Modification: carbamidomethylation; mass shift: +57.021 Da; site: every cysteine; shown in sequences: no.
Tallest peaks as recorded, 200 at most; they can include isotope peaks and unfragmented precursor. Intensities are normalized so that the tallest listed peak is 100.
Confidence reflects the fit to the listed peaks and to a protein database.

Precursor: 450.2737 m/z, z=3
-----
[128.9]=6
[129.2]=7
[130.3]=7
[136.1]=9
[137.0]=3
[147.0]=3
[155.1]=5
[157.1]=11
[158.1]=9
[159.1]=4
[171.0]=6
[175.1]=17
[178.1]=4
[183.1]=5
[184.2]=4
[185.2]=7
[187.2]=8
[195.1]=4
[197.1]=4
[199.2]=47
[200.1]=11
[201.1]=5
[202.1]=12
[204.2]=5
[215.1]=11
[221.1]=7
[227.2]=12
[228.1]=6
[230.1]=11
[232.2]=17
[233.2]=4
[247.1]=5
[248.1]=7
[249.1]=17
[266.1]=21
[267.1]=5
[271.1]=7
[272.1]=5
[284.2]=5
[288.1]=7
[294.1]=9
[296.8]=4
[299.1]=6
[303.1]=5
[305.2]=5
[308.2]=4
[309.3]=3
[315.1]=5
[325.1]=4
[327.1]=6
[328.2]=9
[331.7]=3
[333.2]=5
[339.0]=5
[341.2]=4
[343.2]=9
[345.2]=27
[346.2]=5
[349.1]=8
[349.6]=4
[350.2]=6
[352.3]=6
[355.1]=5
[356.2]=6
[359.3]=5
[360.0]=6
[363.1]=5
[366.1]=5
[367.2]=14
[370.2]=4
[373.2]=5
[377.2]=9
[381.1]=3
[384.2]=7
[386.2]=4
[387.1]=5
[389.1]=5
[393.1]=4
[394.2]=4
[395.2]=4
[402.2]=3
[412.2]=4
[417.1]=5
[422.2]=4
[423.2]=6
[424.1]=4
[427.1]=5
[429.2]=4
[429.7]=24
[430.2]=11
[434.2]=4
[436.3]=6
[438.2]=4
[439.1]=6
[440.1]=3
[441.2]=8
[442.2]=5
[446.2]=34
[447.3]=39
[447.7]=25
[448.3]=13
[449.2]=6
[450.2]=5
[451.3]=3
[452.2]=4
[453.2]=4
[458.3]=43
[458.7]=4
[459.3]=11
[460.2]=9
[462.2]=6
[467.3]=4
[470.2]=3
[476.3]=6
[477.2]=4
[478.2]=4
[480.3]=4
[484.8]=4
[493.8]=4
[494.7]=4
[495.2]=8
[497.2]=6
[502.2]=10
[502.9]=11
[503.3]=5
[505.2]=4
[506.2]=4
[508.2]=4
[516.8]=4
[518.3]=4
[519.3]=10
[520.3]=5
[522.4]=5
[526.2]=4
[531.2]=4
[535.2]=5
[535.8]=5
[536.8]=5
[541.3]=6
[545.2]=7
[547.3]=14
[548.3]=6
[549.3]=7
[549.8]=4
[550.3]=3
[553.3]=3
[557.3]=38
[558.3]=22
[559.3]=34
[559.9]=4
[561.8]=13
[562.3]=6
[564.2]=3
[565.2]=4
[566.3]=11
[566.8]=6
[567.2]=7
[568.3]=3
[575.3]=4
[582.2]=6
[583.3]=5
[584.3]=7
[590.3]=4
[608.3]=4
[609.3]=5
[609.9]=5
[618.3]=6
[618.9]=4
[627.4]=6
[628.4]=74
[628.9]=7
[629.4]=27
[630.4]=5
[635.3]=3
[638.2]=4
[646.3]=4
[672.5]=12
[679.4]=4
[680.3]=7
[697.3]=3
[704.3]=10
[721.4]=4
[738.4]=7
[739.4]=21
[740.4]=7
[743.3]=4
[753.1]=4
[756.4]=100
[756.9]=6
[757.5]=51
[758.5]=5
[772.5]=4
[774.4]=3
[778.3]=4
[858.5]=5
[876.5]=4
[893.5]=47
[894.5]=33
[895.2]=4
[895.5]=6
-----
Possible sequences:
1. ILTQHQAVLLGR: very high, 99%
Mods: none
Theoretical neutral mass: 1347.7987 Da
Bonds covered: 10 of 11
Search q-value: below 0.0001
Protein match: Uncharacterized protein (Tery_3250, Q10ZG0)
Taxon: Trichodesmium erythraeum
Precursor neutral mass: 1347.799 Da
Labelled peaks:
- 175.1: y1 +R
- 232.2: y2 +G
- 345.2: y3 +L
- 458.3: y4 +L
- 557.3: y5 +V
- 628.4: y6 +A
- 756.4: y7 +Q
- 893.5: y8 +H
- 447.3: y8^2
- 561.8: y10^2 +TQ
- 227.2: b2 +IL
- 328.2: b3 +T
- 721.4: b6 +QHQ
- 446.2: b8^2 +AV
- 502.9: b9^2 +L
- 559.3: b10^2 +L
- 157.1: y1-H2O
- 739.4: y7-NH3
- 199.2: a2
- 740.4: y7-NH3 13C
- 894.5: y8 13C

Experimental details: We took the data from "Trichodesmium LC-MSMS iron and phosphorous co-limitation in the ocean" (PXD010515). This sample is of Trichodesmium erythraeum IMS101 origin. The sample: strain: IMS101. Proteins were proteolysed with trypsin. Analysis was carried out on Orbitrap Fusion. Fragments were measured at unit resolution, so match them within 0.5 m/z.